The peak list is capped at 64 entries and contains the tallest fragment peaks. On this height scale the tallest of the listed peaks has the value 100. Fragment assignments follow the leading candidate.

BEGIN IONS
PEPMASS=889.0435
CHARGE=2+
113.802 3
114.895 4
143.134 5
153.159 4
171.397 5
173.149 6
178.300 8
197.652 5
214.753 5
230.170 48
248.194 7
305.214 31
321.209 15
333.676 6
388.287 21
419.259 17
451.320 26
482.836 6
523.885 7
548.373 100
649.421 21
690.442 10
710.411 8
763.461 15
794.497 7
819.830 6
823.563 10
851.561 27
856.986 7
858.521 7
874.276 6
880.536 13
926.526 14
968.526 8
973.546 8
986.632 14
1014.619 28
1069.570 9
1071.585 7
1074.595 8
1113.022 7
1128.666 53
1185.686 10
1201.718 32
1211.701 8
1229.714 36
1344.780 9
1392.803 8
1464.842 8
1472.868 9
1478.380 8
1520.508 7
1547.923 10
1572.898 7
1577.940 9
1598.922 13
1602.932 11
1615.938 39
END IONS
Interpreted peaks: 305.21 cleaved tag, 419.26 b1, 451.32 y1, 548.37 y2, 649.42 y3, 710.41 int(K[TMTpro]YN), 763.46 y4, 823.56 a2, 851.56 b2, 880.54 p-NH3++, 926.53 y5, 986.63 a3, 1014.62 b3, 1128.67 b4, 1201.72 a5, 1211.70 b5-H2O, 1229.71 b5
Leading candidate: [TMTpro]-NK[TMTpro]YNTPK[TMTpro] 0.99
Molecular formula: C62[13C]21H136N14[15N]6O21 | Calculated monoisotopic mass: 1776.0716 Da | Mass error: +0.5 ppm | Cleavages seen: 6 of 6 | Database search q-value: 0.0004 | Protein match: Large ribosomal subunit protein uL18 (Rpl5, P47962) | Location: 42-48 | Taxon: Mus musculus

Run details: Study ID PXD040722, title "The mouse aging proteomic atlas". Source species: Mus musculus. The sample: strain: C57BL/6J; genotype: wild type; mixed in run: ages 6, 15, 24 and 30 months. Digest: trypsin. The experiment used Orbitrap Fusion Lumos as its mass spectrometer.